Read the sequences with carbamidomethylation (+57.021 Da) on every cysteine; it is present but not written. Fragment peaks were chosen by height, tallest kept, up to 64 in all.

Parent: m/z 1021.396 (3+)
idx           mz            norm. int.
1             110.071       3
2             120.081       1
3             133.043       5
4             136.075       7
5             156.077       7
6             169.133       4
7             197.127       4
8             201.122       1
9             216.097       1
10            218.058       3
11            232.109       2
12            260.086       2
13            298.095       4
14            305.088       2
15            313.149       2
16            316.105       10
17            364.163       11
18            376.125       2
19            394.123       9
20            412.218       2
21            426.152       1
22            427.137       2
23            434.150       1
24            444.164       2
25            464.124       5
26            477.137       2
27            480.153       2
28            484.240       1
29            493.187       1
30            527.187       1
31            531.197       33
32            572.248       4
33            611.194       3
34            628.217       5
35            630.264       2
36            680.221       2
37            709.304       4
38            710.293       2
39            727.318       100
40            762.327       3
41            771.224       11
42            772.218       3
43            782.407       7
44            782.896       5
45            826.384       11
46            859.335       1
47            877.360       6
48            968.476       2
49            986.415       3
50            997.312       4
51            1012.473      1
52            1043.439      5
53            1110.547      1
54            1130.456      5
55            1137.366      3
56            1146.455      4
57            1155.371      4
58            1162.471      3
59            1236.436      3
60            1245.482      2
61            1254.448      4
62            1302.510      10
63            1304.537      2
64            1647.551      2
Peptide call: MDGCFCPEGTVYDDIGDSGCVPVSQCH
P(correct): 0.99
PTMs: only the fixed ones
Calculated mass: 3061.1657 Da
Matched intensity: 85%
Bonds covered: 19 of 26
Source protein: Mucin-2 (MUC2, Q02817)
Organism: Homo sapiens
Precursor neutral mass: 3061.166 Da
Peaks accounted for: 156.077 = y1; 316.105 = y2; 444.164 = y3; 531.197 = y4; 630.264 = y5; 727.318 = y6; 364.163 = y6(2+); 826.384 = y7; 986.415 = y8; 1043.439 = y9; 1130.456 = y10; 1245.482 = y11; 1302.510 = y12; 464.124 = b4; 611.194 = b5; 771.224 = b6; 997.312 = b8; 1155.371 = b10; 1254.448 = b11; 1647.551 = b14; 298.095 = y2-H2O; 426.152 = y3-H2O; 427.137 = y3-NH3; 709.304 = y6-H2O; 710.293 = y6-NH3; 1137.366 = b10-H2O; 1236.436 = b11-H2O; 169.133 = int VP-CO; 197.127 = int VP; 201.122 = int TV; 216.097 = int SQ; 218.058 = int GC; 260.086 = int GDS; 305.088 = int SGC; 376.125 = int SQC; 394.123 = int YDD; 412.218 = int PVSQ; 480.153 = int DGCF; 484.240 = int PEGTV; 493.187 = int VYDD; 572.248 = int PVSQC; 110.071 = Imm-H; 120.081 = Imm-F; 133.043 = Imm-C(cam); 136.075 = Imm-Y

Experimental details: Organism of origin: Homo sapiens. Sample details: material: colorectal tissue, microdissected cells (FFPE); clinical group: adenoma. MS2 fragmentation method: HCD.